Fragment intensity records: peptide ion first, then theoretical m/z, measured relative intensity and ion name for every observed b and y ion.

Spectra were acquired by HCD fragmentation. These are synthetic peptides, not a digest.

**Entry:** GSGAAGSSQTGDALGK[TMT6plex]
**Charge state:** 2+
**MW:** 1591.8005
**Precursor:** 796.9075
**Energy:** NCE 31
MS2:
202.082	5 = b3
273.119	20 = b4
344.156	10 = b5
376.276	24 = y1
433.297	100 = y2
488.210	5 = b7
546.381	49 = y3
617.418	46 = y4
625.333	6 = y11²⁺
660.852	16 = y12²⁺
724.881	7 = y14²⁺
732.445	19 = y5
789.467	93 = y6
890.514	79 = y7
1018.573	28 = y8
1105.605	51 = y9
1192.637	29 = y10
1249.659	44 = y11
1320.696	10 = y12
END

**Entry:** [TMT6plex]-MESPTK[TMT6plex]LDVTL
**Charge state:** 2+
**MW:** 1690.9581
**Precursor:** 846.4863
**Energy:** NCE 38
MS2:
233.150	2 = y2
361.211	12 = b1
490.253	17 = b2
566.825	11 = b6²⁺
577.285	12 = b3
623.367	8 = b7²⁺
680.881	100 = b8²⁺
730.415	14 = b9²⁺
775.386	2 = b5
780.939	9 = b10²⁺
917.587	2 = y6
1115.687	6 = y8
1202.719	5 = y9
1331.762	3 = y10
1360.755	1 = b8
END

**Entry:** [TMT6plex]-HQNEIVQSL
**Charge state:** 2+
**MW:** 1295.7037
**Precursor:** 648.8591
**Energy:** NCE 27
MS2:
110.071	11 = immonium H
132.102	10 = y1
219.134	23 = y2
347.193	30 = y3
367.229	5 = b1
369.690	64 = b4²⁺
426.232	100 = b5²⁺
446.261	8 = y4
475.766	56 = b6²⁺
495.288	5 = b2
539.796	70 = b7²⁺
583.312	32 = b8²⁺
609.331	4 = b3
738.373	20 = b4
851.457	58 = b5
950.526	76 = b6
1078.584	13 = b7
END

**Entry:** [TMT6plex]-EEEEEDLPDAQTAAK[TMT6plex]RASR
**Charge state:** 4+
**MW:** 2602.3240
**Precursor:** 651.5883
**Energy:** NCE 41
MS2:
175.119	38 = y1
262.151	4 = y2
333.188	8 = y3
359.213	27 = b1
363.895	3 = y8³⁺
430.260	47 = y10³⁺
488.255	38 = b2
494.814	4 = y7²⁺
500.953	44 = y12³⁺
538.648	8 = y13³⁺
545.338	11 = y8²⁺
609.367	5 = y9²⁺
617.298	60 = b3
644.886	60 = y10²⁺
702.399	20 = y11²⁺
746.341	64 = b4
750.926	74 = y12²⁺
807.468	5 = y13²⁺
875.383	18 = b5
990.410	100 = b6
1103.494	6 = b7
END

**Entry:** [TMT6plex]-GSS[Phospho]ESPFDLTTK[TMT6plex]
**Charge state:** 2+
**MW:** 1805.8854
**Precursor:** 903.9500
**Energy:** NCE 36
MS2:
287.192	35 = b1
374.224	24 = b2
376.276	100 = y1
477.323	50 = y2
541.222	3 = b3
578.371	37 = y3
691.455	55 = y4
806.482	15 = y5
953.551	5 = y6
1050.603	23 = y7
1137.635	9 = y8
1266.678	3 = y9
END

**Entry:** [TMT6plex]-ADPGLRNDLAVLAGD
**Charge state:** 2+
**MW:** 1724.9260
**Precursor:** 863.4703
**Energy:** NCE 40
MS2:
134.045	4 = y1
191.066	7 = y2
262.103	4 = y3
301.207	12 = b1
416.234	100 = b2
477.272	2 = b7²⁺
513.287	1 = b3
534.785	32 = b8²⁺
570.308	7 = b4
591.327	13 = b9²⁺
626.846	32 = b10²⁺
676.380	20 = b11²⁺
683.393	10 = b5
732.922	8 = b12²⁺
768.441	2 = b13²⁺
1068.564	2 = b8
1252.685	3 = b10
1310.706	29 = y13
1351.753	2 = b11
END

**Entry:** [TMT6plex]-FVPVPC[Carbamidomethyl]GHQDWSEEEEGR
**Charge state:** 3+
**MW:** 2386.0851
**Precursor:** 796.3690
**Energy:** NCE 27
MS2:
175.119	4 = y1
232.140	26 = y2
361.183	13 = y3
377.239	16 = b1
476.307	55 = b2
490.226	11 = y4
562.300	45 = b8²⁺
573.360	4 = b3
619.268	11 = y5
626.329	60 = b9²⁺
632.757	1 = y10²⁺
672.428	100 = b4
683.842	63 = b10²⁺
701.287	27 = y11²⁺
729.798	16 = y12²⁺
748.311	9 = y6
776.882	17 = b11²⁺
809.813	3 = y13²⁺
820.398	7 = b12²⁺
835.343	29 = y7
858.339	92 = y14²⁺
884.919	8 = b13²⁺
907.874	1 = y15²⁺
929.512	10 = b6
949.441	7 = b14²⁺
956.400	13 = y16²⁺
986.533	18 = b7
1005.934	4 = y17²⁺
1013.962	8 = b15²⁺
1021.422	23 = y8
1078.483	9 = b16²⁺
1106.994	2 = b17²⁺
1123.592	3 = b8
1136.449	32 = y9
1264.508	19 = y10
1401.567	3 = y11
1458.588	3 = y12
1618.619	1 = y13
END